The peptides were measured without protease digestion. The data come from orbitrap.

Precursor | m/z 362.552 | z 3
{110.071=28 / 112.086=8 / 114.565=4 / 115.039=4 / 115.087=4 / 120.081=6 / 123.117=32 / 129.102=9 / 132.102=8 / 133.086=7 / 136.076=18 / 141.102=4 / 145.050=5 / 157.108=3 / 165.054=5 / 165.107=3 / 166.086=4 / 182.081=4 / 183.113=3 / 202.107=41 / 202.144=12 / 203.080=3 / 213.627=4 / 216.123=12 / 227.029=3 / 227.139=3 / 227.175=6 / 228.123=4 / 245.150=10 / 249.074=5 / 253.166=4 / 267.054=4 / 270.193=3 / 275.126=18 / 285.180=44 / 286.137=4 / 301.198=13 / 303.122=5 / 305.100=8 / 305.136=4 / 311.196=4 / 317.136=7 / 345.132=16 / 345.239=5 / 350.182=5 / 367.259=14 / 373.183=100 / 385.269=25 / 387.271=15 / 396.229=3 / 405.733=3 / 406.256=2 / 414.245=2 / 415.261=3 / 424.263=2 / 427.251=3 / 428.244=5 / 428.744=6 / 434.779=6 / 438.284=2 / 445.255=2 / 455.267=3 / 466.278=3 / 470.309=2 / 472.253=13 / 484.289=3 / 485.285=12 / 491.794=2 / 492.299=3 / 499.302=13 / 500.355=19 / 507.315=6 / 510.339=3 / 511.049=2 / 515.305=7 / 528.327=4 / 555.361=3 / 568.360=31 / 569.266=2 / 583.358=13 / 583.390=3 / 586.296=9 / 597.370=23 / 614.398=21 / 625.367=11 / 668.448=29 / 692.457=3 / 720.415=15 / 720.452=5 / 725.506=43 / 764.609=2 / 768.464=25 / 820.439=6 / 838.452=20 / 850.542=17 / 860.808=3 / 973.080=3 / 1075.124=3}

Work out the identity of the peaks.
112.086 -> immonium R-NH3 | 132.102 -> y1 | 373.183 -> b3 | 387.271 -> y3 | 428.244 -> b7++ | 472.253 -> b4 | 500.355 -> y4 | 569.266 -> b5-NH3 | 586.296 -> b5 | 597.370 -> y5-NH3 | 614.398 -> y5 | 838.452 -> b7-NH3

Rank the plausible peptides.
RTDVNIRVI
Estimated probability: 99%

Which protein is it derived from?
Dolichyl-diphosphooligosaccharide--protein glycosyltransferase subunit MAGT1 (MAGT1, Q9H0U3), residues 173 to 181.